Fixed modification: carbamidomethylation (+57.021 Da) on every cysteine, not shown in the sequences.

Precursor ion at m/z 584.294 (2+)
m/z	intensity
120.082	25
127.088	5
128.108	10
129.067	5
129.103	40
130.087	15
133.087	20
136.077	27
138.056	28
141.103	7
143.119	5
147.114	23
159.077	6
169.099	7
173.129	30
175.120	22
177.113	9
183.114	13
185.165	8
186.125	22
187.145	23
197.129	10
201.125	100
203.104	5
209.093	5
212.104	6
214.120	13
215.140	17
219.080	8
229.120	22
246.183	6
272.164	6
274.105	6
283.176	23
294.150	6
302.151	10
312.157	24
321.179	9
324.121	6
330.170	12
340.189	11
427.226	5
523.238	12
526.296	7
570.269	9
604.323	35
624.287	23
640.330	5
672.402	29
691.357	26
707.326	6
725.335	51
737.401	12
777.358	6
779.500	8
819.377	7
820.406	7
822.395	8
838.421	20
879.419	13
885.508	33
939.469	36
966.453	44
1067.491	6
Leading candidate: DITLTTSDSSK (99%)
Mods: none
Chemical formula: C47H82N12O22
Theoretical neutral mass: 1166.5667 Da
Intensity explained: 38%
Backbone bonds with an ion: 7 of 10
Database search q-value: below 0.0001
Observed mass: 1166.573 Da
Order not fixed by the main ion series: D1-I2, S7-D8
Fragment annotation: 129.103: y1-H2O, 130.087: y1-NH3, 147.114: y1, 201.125: a2, 229.120: b2, 312.157: b3-H2O, 321.179: y3, 330.170: b3, 523.238: y5, 526.296: b5-H2O, 624.287: y6, 707.326: y7-H2O, 725.335: y7, 820.406: y8-H2O, 838.421: y8, 939.469: y9

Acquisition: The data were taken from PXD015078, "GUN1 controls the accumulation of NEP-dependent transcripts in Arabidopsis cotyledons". This one is from Arabidopsis thaliana. The sample: strain: Col-0; genotype: wild type; material: seedlings (cotyledons); treatment: lincomycin; time: 6 days after sowing; extract: soluble protein fraction. The peptides result from digestion with trypsin. Instrument = Q Exactive.